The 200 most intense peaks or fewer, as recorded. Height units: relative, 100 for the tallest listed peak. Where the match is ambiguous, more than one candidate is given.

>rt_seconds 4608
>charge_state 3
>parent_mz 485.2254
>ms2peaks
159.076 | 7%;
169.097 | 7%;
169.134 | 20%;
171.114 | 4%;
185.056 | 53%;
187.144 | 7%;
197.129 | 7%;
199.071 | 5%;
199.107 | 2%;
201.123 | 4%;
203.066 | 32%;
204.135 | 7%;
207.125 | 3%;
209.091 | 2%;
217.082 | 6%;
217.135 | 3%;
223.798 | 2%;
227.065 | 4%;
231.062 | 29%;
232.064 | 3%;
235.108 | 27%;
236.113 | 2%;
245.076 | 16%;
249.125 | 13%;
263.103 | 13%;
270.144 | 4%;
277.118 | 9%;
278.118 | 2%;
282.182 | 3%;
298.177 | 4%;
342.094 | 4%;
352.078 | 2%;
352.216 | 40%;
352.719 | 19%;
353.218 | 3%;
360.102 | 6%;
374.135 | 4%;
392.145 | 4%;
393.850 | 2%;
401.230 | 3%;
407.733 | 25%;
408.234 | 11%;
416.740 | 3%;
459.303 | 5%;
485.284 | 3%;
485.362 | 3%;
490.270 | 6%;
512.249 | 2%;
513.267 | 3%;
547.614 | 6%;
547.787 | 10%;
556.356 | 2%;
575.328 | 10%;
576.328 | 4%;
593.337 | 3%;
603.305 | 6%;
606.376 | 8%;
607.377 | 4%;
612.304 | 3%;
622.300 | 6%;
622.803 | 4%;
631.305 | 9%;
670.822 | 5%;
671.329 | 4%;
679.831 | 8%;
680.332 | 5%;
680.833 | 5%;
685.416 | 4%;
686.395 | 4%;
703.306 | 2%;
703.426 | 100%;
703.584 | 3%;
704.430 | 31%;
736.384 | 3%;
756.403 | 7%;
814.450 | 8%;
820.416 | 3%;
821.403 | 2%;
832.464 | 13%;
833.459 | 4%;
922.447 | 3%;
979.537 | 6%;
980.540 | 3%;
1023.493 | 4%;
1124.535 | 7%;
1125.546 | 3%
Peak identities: 703.426 is y_6, 352.216 is y_6²⁺, 203.066 is a_2, 704.430 is y_6+i, 231.062 is b_2, 235.108 is internal DF-CO, 407.733 is y_7-H2O²⁺, 352.719 is y_6²⁺+i, 245.076 is internal DE, 832.464 is y_7, 263.103 is internal DF, 249.125 is internal FE-CO, 408.234 is y_7-H2O²⁺+i, 547.787 is y_9²⁺, 277.118 is internal FE, 606.376 is y_5, 814.450 is y_7-H2O, 204.135 is y_2, 217.082 is internal DE-CO, 603.305 is y_10-H2O²⁺, 360.102 is b_3, 490.270 is y_8²⁺, 979.537 is y_8, 459.303 is y_4, 392.145 is internal EDF, 686.395 is y_6-NH3, 227.065 is internal DE-H2O, 607.377 is y_5+i, 342.094 is b_3-H2O, 374.135 is internal EDF-H2O, 612.304 is y_10²⁺, 353.218 is y_6²⁺+2i, 401.230 is internal PFR, 232.064 is b_2+i, 980.540 is y_8+i, 416.740 is y_7²⁺, 236.113 is internal DF-CO+i
Assignment: DDEDFEPFRVGK
Chance of being right: 0.99
Lower-ranked matches: none in contention
Mods: none; Formula: C64H92N16O23; Precursor error: +1.5 ppm; Intensity explained: 64%; Bonds covered: 8 of 11; From protein: Vitellogenin domain-containing protein (RvY_01091-1, A0A1D1UL60); Taxon: Ramazzottius varieornatus; Measured neutral mass: 1452.654 Da

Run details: Species listed for the study: Ramazzottius varieornatus and Hypsibius exemplaris. The sample: material: storage cells; treatment: starved 48 h. Proteolytic enzyme: trypsin. Mass spectrometer: Orbitrap Exploris 480. Fragmentation method: HCD.